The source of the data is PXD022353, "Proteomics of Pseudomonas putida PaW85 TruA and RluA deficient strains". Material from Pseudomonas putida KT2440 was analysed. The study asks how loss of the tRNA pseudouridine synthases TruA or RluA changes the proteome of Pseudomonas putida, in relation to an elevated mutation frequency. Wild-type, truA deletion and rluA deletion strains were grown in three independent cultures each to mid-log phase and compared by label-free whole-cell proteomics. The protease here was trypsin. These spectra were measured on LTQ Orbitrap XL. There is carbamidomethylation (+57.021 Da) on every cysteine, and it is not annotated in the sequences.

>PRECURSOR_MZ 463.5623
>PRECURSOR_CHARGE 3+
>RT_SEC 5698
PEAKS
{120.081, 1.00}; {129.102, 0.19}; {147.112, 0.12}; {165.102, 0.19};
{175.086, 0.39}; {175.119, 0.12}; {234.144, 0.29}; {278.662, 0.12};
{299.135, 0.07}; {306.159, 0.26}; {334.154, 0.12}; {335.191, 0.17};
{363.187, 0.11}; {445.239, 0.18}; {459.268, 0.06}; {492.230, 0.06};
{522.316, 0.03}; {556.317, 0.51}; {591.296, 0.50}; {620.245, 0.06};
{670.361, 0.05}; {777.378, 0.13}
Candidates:
* FCPTGGVNPANVR, probable
Modifications: only the fixed ones
Formula: C59H93N19O18S
Mass error: -1.1 ppm
Explained intensity: 40%
Bond coverage: 5 of 12
Precursor neutral mass: 1387.665 Da
Stretches of unproven order: F1-G6, A10-V12
Annotation: 175.119 -> y1 | 459.268 -> y4 | 556.317 -> y5 | 278.662 -> y5 2+ | 670.361 -> y6 | 620.245 -> b6 | 120.081 -> immonium F
Probable co-eluting peptide: FWVESEK (2+), giving 147.112 -> y1 | 334.154 -> b2 | 363.187 -> y3 | 492.230 -> y4 | 591.296 -> y5 | 777.378 -> y6